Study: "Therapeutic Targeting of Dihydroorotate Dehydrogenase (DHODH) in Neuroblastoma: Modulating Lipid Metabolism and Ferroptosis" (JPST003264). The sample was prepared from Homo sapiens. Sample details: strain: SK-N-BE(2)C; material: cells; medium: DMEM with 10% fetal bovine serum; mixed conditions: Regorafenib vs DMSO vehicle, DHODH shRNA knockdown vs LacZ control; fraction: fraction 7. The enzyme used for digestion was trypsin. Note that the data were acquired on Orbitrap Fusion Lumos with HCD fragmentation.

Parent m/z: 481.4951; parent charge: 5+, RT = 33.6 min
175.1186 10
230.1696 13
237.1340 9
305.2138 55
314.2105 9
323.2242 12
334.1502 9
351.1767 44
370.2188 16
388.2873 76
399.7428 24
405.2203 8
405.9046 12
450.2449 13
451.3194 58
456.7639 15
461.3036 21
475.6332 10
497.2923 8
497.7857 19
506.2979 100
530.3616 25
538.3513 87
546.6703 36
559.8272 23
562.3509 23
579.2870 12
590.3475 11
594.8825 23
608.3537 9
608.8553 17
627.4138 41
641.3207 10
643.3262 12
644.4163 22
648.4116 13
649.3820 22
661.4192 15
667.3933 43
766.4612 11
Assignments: 451.3194 y1 +K[TMTpro] | 538.3513 y2 +S | 667.3933 y3 +E | 766.4612 y4 +V | 648.4116 y6^2+ +PK[TMTpro] | 351.1767 b3 +VNH | 450.2449 b4 +V | 579.2870 b5 +E | 506.2979 b6^2+ +K[TMTpro] | 370.2188 b7^3+ +P | 546.6703 b9^3+ +PK[TMTpro] | 649.3820 y3-18 | 334.1502 b3-17 | 497.2923 b6-18^2+ | 497.7857 b6-17^2+ | 237.1340 int(HV) | 530.3616 int(K[TMTpro]P) | 562.3509 int(EK[TMTpro]) | 627.4138 int(K[TMTpro]PP) | 661.4192 int(VEK[TMTpro]) | 305.2138 cleaved tag
Suggested sequence: VNHVEK[TMTpro]PPK[TMTpro]VESK[TMTpro]
Estimated confidence: high
Also possible: none found
Mods: a TMTpro tag on K6, a TMTpro tag on K9 and a TMTpro tag on K13 | Molecular formula: C90[13C]21H186N22[15N]6O29 | Calculated mass: 2402.4467 Da | Explained intensity: 66% | Cleavages seen: 9 of 12 | Source protein: Microtubule-associated protein 1B (MAP1B, P46821) | Protein positions: 571-583 | Protein's organism: Homo sapiens